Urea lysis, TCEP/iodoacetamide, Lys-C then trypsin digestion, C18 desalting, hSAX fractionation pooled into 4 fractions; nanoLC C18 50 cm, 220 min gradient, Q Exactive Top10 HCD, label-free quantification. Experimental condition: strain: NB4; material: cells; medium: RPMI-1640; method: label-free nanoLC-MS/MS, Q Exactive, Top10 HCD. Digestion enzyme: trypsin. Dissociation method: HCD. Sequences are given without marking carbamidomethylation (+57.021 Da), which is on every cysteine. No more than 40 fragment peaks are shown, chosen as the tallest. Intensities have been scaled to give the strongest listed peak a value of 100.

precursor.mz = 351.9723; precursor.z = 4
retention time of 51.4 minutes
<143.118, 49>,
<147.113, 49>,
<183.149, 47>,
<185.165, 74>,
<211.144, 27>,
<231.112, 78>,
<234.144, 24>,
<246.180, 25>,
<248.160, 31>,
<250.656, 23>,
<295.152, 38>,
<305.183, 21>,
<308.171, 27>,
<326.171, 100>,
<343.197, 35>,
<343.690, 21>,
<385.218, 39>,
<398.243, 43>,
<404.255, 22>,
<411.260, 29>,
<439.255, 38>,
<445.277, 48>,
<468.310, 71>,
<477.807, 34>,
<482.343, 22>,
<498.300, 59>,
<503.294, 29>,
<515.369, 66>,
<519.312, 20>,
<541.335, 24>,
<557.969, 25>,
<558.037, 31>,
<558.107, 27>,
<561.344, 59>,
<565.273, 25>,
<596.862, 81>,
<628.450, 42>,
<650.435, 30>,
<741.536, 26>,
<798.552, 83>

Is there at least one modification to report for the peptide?
None.

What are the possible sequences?
LVAGEHGLIIRVK
Posterior probability: 0.99

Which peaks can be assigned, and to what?
y1: 147.113
a2: 185.165
y2: 246.180
int(HGL): 308.171
y11+++: 398.243
y8++: 468.310
int(IIRV): 482.343
y4: 515.369
y10++: 561.344
y11++: 596.862
y5: 628.450
y6: 741.536
y7: 798.552

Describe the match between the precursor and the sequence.
The calculated m/z is 351.9726, so the error is -0.8 ppm.

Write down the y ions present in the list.
y1, y2, y4, y5, y6, y7, y8, y10 and y11.